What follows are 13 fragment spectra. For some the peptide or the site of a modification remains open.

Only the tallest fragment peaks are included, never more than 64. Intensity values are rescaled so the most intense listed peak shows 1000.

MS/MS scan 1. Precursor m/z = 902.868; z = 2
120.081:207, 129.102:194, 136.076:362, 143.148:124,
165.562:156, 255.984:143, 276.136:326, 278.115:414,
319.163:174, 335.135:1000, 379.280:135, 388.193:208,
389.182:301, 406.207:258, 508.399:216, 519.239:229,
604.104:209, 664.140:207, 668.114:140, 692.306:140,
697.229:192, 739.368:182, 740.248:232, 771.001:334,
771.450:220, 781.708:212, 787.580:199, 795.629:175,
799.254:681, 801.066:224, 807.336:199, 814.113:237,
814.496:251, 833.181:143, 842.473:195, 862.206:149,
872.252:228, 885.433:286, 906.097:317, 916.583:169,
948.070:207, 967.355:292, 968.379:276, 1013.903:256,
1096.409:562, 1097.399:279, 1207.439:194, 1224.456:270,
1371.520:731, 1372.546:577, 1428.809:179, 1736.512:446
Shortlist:
#1 YNGVFQEC[Carbamidomethyl]C[Carbamidomethyl]QAED[Carbamidomethyl]K (prob. 0.65)
#2 YNGVFQEC[Carbamidomethyl]C[Carbamidomethyl]QAE[Carbamidomethyl]DK (prob. 0.05)
#3 none of these (prob. 0.30)
Positional isomers that this scan does not fully resolve.
Labelled peaks (top candidate): 319.163 = y2+ | 519.239 = y4+ | 807.336 = y6+ | 967.355 = y7+ | 1096.409 = y8+ | 1224.456 = y9+ | 1371.520 = y10+ | 278.115 = b2+ | 335.135 = b3+ | 129.102 = y1-H2O+ | 1207.439 = y9-NH3+ | 692.306 = b6-NH3+ | 120.081 = F immonium | 136.076 = Y immonium

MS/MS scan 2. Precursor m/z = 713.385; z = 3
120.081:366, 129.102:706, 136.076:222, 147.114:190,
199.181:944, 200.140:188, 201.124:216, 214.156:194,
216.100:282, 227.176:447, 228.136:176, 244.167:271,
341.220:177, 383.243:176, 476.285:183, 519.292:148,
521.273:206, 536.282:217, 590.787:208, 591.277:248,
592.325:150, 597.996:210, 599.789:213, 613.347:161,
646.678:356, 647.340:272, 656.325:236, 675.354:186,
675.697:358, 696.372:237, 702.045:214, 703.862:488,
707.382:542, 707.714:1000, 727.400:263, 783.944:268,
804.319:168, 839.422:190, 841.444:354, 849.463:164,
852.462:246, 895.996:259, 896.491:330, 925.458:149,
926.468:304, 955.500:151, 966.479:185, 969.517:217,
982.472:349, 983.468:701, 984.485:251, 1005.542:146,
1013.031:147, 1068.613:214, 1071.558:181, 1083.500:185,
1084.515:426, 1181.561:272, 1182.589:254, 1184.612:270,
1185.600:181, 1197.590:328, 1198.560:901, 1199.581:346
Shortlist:
#1 LSFSHIEKEILNNHGK[Carbamidomethyl]SK (prob. 0.70)
#2 none of these (prob. 0.30)
Labelled peaks: 147.114 = y1+ | 476.285 = y4+ | 613.347 = y5+ | 841.444 = y7+ | 727.400 = y12++ | 783.944 = y13++ | 852.462 = y14++ | 895.996 = y15++ | 969.517 = y16++ | 646.678 = y16+++ | 1013.031 = y17++ | 675.697 = y17+++ | 201.124 = b2+ | 1071.558 = b9+ | 536.282 = b9++ | 1184.612 = b10+ | 129.102 = y1-H2O+ | 707.382 = p-H2O+++ | 707.714 = p-NH3+++ | 341.220 = internal ILN | 120.081 = F immonium | 896.491 = y15++ isotope

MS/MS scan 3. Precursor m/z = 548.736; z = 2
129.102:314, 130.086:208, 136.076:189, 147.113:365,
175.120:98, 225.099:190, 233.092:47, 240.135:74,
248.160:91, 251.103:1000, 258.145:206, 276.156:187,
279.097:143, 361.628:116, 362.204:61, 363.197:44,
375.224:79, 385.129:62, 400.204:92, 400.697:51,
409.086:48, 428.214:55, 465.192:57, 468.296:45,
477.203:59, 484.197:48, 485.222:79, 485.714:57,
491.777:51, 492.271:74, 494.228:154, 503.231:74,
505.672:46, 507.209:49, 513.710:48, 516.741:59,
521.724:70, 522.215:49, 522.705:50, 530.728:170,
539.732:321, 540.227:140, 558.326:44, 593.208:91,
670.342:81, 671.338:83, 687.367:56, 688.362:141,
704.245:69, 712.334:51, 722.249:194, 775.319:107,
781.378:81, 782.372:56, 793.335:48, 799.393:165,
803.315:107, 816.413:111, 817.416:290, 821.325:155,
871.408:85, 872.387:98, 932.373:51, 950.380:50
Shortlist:
#1 SHC[Carbamidomethyl]IAEVEK plus an aluminium ion in place of three protons (+23.958 Da), site not determined (prob. 0.90)
Protein: Albumin (ALB, P02769)
Protein positions: 310-318
Labelled peaks: 147.113 = y1+ | 276.156 = y2+ | 375.224 = y3+ | 872.387 = y7+ | 225.099 = b2+ | 385.129 = b3+ | 722.249 = b6+ | 361.628 = b6++ | 821.325 = b7+ | 129.102 = y1-H2O+ | 130.086 = y1-NH3+ | 258.145 = y2-H2O+ | 704.245 = b6-H2O+ | 803.315 = b7-H2O+ | 539.732 = p-H2O++ | 540.227 = p-NH3++

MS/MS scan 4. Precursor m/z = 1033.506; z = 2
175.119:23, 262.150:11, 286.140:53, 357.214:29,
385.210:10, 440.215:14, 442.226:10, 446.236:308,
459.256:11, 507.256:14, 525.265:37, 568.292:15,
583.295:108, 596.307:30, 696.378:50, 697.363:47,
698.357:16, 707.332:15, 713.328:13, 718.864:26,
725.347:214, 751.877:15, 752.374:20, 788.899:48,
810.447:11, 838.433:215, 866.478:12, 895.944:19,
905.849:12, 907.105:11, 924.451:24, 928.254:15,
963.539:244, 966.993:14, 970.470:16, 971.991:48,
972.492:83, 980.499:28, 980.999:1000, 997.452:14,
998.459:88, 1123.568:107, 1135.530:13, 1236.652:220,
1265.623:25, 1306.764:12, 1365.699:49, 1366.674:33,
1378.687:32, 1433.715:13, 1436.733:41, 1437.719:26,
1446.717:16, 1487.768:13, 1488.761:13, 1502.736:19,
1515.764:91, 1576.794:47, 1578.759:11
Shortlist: none found

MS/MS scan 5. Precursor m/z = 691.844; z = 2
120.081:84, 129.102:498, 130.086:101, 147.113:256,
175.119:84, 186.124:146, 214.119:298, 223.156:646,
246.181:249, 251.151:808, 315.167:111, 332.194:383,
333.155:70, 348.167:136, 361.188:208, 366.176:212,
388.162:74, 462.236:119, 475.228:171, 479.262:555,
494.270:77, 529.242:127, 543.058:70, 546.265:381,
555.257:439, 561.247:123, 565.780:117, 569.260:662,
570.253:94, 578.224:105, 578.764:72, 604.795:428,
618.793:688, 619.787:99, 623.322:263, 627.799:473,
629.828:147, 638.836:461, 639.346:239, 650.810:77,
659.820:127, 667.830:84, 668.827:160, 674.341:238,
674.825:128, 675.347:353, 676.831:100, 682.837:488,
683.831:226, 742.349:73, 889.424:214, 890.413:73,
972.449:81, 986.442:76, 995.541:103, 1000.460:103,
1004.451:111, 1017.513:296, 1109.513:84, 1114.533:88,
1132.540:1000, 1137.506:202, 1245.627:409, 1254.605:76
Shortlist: no confident match

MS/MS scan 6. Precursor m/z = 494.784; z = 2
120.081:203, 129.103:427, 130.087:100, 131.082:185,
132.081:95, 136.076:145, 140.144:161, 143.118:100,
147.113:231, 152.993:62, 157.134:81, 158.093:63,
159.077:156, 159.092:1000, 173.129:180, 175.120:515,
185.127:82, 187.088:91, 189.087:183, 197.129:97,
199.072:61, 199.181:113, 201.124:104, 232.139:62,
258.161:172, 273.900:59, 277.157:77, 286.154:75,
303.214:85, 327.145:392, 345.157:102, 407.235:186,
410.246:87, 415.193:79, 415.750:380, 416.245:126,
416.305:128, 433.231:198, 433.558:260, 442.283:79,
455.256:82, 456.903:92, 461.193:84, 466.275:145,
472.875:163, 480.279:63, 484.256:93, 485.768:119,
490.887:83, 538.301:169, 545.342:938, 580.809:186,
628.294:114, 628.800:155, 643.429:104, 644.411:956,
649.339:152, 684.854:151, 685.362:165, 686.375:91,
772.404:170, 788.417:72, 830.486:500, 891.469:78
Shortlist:
#1 GTWVQ[Deamidated]LKR (prob. 0.99)
Molecular formula: C45H73N13O12
Explained intensity: 49%
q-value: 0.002
Protein: Large ribosomal subunit protein eL21 (RPL21, P46778)
Protein positions: 123-130
Labelled peaks: 175.120 = y1+ | 303.214 = y2+ | 545.342 = y4+ | 644.411 = y5+ | 830.486 = y6+ | 415.750 = y6++ | 466.275 = y7++ | 159.077 = b2+ | 345.157 = b3+ | 158.093 = y1-NH3+ | 407.235 = y6-NH3++ | 327.145 = b3-H2O+ | 131.082 = a2+ | 258.161 = internal WV-CO | 286.154 = internal WV | 159.092 = W immonium

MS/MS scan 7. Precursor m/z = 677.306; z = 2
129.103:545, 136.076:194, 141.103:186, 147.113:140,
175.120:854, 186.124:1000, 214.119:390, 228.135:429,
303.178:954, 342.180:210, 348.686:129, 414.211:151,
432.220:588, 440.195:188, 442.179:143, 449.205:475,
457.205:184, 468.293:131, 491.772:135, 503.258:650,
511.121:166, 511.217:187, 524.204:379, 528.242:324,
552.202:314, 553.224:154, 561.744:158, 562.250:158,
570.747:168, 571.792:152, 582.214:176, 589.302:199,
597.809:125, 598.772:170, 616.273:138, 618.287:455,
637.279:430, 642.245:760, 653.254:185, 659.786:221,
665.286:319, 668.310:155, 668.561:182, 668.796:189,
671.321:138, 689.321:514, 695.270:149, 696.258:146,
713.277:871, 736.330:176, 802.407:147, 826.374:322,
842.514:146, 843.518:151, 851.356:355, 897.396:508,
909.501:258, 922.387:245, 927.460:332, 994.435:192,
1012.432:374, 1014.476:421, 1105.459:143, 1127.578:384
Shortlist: none found

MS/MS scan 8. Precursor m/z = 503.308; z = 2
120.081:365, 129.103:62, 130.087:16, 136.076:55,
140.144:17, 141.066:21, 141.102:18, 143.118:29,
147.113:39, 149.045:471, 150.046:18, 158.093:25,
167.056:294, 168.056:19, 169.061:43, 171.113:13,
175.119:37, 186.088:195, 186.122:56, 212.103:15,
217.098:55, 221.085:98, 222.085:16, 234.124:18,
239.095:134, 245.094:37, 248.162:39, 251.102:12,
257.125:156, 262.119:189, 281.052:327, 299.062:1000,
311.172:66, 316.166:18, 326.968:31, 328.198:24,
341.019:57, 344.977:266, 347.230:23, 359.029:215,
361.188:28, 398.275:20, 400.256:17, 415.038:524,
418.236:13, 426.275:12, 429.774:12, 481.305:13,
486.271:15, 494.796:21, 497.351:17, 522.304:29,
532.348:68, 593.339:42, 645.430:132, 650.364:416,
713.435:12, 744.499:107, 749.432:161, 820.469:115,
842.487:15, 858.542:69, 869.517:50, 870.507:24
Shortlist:
#1 FNVLK[Carbamidomethyl]VTK (prob. 0.75)
#2 none of these (prob. 0.25)
Labelled peaks: 147.113 = y1+ | 248.162 = y2+ | 347.230 = y3+ | 532.348 = y4+ | 645.430 = y5+ | 744.499 = y6+ | 858.542 = y7+ | 429.774 = y7++ | 262.119 = b2+ | 361.188 = b3+ | 129.103 = y1-H2O+ | 130.087 = y1-NH3+ | 245.094 = b2-NH3+ | 842.487 = b7-NH3+ | 234.124 = a2+ | 494.796 = p-NH3++ | 120.081 = F immonium

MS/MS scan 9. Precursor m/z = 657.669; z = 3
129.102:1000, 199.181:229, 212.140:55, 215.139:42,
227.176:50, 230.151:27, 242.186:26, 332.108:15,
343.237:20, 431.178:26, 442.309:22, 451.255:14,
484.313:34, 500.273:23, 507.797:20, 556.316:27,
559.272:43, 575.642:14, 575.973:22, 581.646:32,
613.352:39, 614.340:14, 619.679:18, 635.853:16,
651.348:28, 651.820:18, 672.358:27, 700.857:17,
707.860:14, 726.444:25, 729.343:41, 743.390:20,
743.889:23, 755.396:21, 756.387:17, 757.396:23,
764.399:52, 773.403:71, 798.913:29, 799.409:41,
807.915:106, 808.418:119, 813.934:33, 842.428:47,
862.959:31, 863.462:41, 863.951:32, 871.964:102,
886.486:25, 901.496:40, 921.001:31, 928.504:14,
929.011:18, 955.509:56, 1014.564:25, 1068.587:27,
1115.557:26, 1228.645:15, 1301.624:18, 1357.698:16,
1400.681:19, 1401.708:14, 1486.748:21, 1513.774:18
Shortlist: no reliable match

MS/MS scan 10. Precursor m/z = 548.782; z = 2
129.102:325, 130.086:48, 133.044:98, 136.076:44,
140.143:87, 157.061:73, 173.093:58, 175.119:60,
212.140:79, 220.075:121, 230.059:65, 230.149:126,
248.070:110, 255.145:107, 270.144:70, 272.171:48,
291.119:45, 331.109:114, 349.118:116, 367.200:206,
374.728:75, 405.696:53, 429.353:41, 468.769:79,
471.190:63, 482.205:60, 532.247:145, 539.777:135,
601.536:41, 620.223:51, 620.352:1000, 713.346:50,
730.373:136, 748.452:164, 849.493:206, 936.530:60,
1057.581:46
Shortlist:
#1 C[Carbamidomethyl]STKPRPPPG (prob. 0.99)
Molecular formula: C46H77N15O14S
Explained intensity: 71%
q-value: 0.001
Protein: Cyclic GMP-AMP synthase (CGAS, Q8N884)
Protein positions: 128-137
Specificity: one end was not made by the enzyme
Labelled peaks: 173.093 = y2+ | 270.144 = y3+ | 367.200 = y4+ | 620.352 = y6+ | 748.452 = y7+ | 374.728 = y7++ | 849.493 = y8+ | 936.530 = y9+ | 468.769 = y9++ | 248.070 = b2+ | 349.118 = b3+ | 730.373 = b6+ | 230.059 = b2-H2O+ | 331.109 = b3-H2O+ | 713.346 = b6-NH3+ | 405.696 = b7-NH3++ | 133.044 = a1+ | 220.075 = a2+ | 539.777 = p-H2O++ | 212.140 = internal TK-H2O | 230.149 = internal TK

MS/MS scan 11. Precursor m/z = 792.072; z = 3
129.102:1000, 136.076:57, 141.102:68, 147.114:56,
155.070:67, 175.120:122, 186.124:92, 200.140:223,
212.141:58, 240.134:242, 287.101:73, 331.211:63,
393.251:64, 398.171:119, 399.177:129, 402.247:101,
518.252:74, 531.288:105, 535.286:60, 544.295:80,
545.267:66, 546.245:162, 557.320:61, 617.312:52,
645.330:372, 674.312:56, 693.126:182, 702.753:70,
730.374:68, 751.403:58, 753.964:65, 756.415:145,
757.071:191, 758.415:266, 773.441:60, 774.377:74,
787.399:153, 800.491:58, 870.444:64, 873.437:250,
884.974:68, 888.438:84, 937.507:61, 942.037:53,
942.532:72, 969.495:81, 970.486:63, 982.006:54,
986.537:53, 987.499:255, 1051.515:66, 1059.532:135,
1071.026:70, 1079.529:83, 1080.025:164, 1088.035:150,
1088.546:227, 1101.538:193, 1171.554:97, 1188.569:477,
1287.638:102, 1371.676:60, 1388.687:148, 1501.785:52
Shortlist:
#1 AKPDFK[Carbamidomethyl]ELTVSNNDINEAGVR (prob. 0.50)
#2 AKPDFKE[Carbamidomethyl]LTVSNNDINEAGVR (prob. 0.15)
#3 [Carbamidomethyl]-AKPDFKELTVSNNDINEAGVR (prob. 0.05)
#4 none of these (prob. 0.30)
Positional isomers that this scan does not fully resolve.
Labelled peaks (top candidate): 175.120 = y1+ | 331.211 = y3+ | 402.247 = y4+ | 531.288 = y5+ | 645.330 = y6+ | 758.415 = y7+ | 987.499 = y9+ | 1101.538 = y10+ | 1188.569 = y11+ | 1287.638 = y12+ | 1388.687 = y13+ | 982.006 = y17++ | 1088.035 = y19++ | 200.140 = b2+ | 873.437 = b7+ | 986.537 = b8+ | 544.295 = b9++ | 1501.785 = b13+ | 751.403 = b13++ | 1171.554 = y11-NH3+ | 1371.676 = y13-NH3+ | 1079.529 = y19-NH3++ | 969.495 = b8-NH3+ | 535.286 = b9-H2O++ | 787.399 = internal PDFK[Carbamidomethyl]EL | 1080.025 = y19-NH3++ isotope | 1088.546 = y19++ isotope

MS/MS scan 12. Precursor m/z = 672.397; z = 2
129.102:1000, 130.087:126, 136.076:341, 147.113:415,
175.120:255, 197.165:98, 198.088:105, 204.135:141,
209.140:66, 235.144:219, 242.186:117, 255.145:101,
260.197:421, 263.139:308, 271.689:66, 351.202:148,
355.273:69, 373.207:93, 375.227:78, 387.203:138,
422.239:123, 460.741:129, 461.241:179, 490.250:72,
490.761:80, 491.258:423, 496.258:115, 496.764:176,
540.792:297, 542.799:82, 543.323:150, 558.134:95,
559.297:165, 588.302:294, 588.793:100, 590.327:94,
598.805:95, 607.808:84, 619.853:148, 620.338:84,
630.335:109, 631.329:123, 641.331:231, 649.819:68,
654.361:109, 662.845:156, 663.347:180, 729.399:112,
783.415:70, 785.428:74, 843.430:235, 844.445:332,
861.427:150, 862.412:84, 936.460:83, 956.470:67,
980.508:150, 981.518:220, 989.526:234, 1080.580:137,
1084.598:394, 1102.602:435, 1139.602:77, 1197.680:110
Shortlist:
#1 KIIKEEIN[Deamidated]DIK (prob. 0.98)
Molecular formula: C60H106N14O20
Explained intensity: 34%
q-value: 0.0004
Protein: Cyclic GMP-AMP synthase (CGAS, Q8N884)
Protein positions: 282-292
Labelled peaks: 147.113 = y1+ | 260.197 = y2+ | 375.227 = y3+ | 490.250 = y4+ | 861.427 = y7+ | 989.526 = y8+ | 1102.602 = y9+ | 242.186 = b2+ | 355.273 = b3+ | 1084.598 = b9+ | 542.799 = b9++ | 1197.680 = b10+ | 129.102 = y1-H2O+ | 130.087 = y1-NH3+ | 590.327 = b10-H2O++

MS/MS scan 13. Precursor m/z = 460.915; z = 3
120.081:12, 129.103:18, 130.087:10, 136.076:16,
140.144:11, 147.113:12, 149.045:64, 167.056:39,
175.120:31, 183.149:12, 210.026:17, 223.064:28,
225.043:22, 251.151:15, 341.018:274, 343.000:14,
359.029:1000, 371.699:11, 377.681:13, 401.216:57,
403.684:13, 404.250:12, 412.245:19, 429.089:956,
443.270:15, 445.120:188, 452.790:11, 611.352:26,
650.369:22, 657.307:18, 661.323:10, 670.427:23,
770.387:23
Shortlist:
#1 YLHENLPIPQ[Deamidated]R (prob. 0.45)
#2 none of these (prob. 0.55)
Labelled peaks: 175.120 = y1+ | 401.216 = y3+ | 611.352 = y5+ | 657.307 = b5+ | 770.387 = b6+ | 136.076 = Y immonium

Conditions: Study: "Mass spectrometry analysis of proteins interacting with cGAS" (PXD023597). Sample species: Homo sapiens. The study looks for proteins that associate with the DNA sensor cGAS. HEK293A cells expressing SFB-tagged cGAS or an empty vector, infected with HSV-1 or mock-infected, were used for S-protein pull-down followed by mass spectrometry. PCBP2 was then followed up as a negative regulator of cGAS activity. Recorded for this sample: strain: HEK293A; material: cell lysate immunoprecipitate; extract: S-protein agarose pull-down, SDS-PAGE gel slices, trypsin digest. The protein sample was treated with trypsin for digestion. The instrument in this experiment was LTQ Orbitrap Elite; ions were fragmented by HCD.